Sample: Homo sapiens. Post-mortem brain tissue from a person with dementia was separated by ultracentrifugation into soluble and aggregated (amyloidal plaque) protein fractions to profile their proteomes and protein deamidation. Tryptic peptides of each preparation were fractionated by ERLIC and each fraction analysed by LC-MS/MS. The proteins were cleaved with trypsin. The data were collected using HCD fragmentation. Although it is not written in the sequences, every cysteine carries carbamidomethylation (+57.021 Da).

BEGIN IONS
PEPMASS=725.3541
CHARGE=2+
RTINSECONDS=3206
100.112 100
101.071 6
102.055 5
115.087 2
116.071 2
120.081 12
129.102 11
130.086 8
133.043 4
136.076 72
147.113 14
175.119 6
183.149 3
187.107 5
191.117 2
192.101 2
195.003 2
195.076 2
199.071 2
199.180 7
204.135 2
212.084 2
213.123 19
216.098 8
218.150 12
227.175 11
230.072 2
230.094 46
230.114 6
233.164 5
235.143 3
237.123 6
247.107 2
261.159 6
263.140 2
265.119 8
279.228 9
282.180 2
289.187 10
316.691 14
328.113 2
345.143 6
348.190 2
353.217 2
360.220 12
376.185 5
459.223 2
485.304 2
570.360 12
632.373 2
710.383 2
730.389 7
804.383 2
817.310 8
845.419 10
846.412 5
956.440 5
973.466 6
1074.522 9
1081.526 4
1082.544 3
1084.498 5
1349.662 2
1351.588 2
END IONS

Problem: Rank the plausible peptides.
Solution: [Acetyl]-AVYTQDCPLAAAK [99%]

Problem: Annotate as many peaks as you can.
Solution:
136.076 imm Y
213.123 b2+
147.113 y1+
570.360 y6+
360.220 y4+
218.150 y2+
129.102 y1-H2O+
289.187 y3+
845.419 y8+
1074.522 y10+
130.086 y1-NH3+
730.389 y7+
973.466 y9+
101.071 imm Q
376.185 b3+
956.440 y9-NH3+
133.043 imm C(cam)
353.217 PLAA internal
282.180 PLA internal
348.190 a3+
459.223 b4-H2O+

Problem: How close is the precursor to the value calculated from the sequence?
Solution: The theoretical m/z is 725.3558, which gives an error of -2.3 ppm.

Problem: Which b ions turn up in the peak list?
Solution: b2 and b3.

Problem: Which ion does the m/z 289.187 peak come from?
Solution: m/z 289.187 corresponds to y3+, i.e. the last 3 residues (AAK), charge 1+.